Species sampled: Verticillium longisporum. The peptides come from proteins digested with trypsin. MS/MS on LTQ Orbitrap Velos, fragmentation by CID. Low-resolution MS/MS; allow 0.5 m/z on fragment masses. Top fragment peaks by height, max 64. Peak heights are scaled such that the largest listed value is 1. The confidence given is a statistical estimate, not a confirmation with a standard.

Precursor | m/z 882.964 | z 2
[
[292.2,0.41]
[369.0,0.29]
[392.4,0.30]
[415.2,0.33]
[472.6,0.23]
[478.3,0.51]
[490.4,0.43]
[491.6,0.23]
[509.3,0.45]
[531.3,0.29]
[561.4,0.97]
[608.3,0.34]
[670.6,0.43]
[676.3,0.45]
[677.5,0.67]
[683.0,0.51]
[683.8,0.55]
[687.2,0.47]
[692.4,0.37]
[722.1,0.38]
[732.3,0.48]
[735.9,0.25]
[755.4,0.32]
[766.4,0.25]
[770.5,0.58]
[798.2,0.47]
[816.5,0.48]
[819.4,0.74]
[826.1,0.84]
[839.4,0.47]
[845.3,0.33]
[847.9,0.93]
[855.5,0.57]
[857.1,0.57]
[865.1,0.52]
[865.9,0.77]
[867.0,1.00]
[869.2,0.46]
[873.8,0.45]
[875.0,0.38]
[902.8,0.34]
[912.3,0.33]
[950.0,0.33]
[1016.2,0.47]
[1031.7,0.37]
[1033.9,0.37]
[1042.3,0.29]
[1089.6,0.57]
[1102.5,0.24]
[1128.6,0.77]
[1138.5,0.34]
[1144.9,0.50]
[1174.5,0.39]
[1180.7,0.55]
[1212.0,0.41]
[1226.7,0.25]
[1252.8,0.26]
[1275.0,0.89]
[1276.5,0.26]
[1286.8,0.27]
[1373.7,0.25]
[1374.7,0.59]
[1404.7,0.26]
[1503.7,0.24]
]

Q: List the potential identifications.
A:
* VVDTVAFMLIDAVESR, 99%

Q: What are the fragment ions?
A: y5 = 561.4; b13 = 1374.7; b10 = 1089.6; y10 = 1180.7; b7 = 732.3; y6 = 676.3; precursor-H2O++ = 873.8; y4 = 490.4; y8 = 902.8; b4 = 415.2; b14 = 1503.7

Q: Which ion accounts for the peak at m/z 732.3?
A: m/z 732.3 is b7: the first 7 residues (VVDTVAF), charge 1+.

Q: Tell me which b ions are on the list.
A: b4, b7, b10, b13 and b14.

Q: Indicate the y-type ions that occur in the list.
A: y4, y5, y6, y8 and y10.